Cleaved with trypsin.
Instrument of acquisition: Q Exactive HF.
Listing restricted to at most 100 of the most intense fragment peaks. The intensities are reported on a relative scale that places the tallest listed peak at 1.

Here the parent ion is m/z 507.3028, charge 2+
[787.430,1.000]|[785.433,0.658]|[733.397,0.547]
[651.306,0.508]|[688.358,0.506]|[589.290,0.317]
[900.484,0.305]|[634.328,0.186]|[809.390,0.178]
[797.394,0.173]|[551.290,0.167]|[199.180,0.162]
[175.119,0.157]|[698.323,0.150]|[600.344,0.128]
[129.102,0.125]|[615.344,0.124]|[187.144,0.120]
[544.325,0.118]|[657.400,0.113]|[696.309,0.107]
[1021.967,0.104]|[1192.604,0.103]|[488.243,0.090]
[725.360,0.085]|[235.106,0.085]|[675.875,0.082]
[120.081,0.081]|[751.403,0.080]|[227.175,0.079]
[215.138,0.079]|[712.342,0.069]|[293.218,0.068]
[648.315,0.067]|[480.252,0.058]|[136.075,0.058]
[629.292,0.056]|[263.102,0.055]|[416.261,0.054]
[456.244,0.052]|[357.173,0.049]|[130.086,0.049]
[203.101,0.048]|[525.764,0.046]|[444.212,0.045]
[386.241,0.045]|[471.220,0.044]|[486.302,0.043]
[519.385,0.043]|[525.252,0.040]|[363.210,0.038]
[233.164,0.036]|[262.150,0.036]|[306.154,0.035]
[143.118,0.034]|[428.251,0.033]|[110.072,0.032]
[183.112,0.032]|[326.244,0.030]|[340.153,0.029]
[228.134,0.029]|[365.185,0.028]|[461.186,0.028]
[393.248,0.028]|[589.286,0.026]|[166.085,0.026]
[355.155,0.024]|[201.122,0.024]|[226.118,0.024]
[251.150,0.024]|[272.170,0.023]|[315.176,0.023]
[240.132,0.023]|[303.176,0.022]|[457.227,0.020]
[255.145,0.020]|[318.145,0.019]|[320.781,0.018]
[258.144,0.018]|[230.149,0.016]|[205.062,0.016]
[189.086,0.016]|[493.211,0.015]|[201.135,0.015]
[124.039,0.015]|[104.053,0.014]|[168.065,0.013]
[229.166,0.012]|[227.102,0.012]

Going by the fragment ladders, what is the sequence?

The precursor appears at m/z 507.3028 with charge 2+; its neutral mass is 1012.591 Da.

The y series goes from the C-terminus, and its starting value is water plus a proton (19.018):
y1 175.119: +156.101 = R
y2 262.150: +87.031 = S
y4 488.243: +226.093 = tentatively E + P, order unknown
y5 589.290: +101.047 = T
y6 688.358: +99.068 = V
y7 787.430: +99.072 = V
Interval from the last y ion to the full peptide (MH+): 226.17 = tentatively L/I + L/I

The b series goes from the N-terminus, and its starting value is a proton (1.007):
b2 227.175: +226.168 = tentatively L/I + L/I
b3 326.244: +99.069 = V

From these steps alone: [226.168]VVT[226.093]SR.

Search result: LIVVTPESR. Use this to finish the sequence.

- LI: calculated 226.168, observed 226.168
- PE: calculated 226.095, observed 226.093
The whole peptide comes to 1012.592 Da, against 1012.591 measured.

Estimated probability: 99%
Identified fragments: 175.119: y1 | 262.150: y2 | 488.243: y4 | 589.290: y5 | 688.358: y6 | 787.430: y7 | 227.175: b2 | 326.244: b3 | 471.220: y4-NH3 | 199.180: a2
Probable second peptide in the scan: TIVM(ox)AASFR [z=2] - 215.138: b2 | 480.252: y4 | 551.290: y5 | 698.323: y6 | 797.394: y7